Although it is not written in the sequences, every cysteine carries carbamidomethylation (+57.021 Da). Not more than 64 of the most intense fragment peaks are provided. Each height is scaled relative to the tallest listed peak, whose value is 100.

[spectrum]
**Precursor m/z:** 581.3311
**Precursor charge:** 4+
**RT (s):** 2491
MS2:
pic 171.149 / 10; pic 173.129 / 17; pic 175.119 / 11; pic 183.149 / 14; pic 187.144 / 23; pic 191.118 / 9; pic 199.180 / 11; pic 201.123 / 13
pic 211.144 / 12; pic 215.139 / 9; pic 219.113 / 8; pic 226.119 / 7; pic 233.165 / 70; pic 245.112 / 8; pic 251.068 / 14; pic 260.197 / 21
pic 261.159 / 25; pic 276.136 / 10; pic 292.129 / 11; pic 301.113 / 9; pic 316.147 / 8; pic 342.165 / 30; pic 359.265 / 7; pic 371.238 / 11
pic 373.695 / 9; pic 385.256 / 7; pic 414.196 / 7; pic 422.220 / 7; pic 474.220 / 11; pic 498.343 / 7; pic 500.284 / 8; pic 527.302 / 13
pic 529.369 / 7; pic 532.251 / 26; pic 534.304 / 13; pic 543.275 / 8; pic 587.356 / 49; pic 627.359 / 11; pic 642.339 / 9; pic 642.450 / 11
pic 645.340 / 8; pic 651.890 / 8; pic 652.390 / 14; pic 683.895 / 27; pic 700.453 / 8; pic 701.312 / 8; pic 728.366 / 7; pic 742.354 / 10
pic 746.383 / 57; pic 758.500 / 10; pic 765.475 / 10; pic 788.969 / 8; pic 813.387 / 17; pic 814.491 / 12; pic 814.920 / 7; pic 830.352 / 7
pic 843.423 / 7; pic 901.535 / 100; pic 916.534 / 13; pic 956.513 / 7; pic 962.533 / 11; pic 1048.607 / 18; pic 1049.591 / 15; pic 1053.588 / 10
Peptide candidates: {"TIRYPDPLISLHDTVVIEIK": "very high, 99%"}
Elemental formula: C107H176N26O31 | Monoisotopic mass: 2321.2995 Da | Share of listed intensity explained: 30% | Neutral mass: 2321.295 Da | Stretches of unproven order: T1-I2, P5-D6, S10-L11, D13-T14, V15-E18, I19-K20
Assigned peaks: 260.197 is y2 | 700.453 is y6 | 916.534 is y8 | 1053.588 is y9 | 527.302 is y9 2+ | 627.359 is y11 2+ | 683.895 is y12 2+ | 788.969 is y14 2+ | 215.139 is b2 | 371.238 is b3 | 534.304 is b4 | 746.383 is b6 | 373.695 is b6 2+ | 422.220 is b7 2+ | 956.513 is b8 | 728.366 is b6-H2O | 187.144 is a2 | 316.147 is int DTV | 532.251 is int RYPD
Looks chimeric with: LFSGDLGLVLK, charge 2, m/z 581.35; its peaks: 261.159 is b2 | 359.265 is y3 | 529.369 is y5 | 642.450 is y6 | 901.535 is y9 | 1048.607 is y10

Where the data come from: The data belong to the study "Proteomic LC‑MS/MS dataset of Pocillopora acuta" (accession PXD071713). Sample from Pocillopora acuta. The sample: material: whole larvae (pool of 10); time: stage 4 settler. Peptides were produced with trypsin as the protease. Spectra from Q Exactive HF, fragmentation method HCD.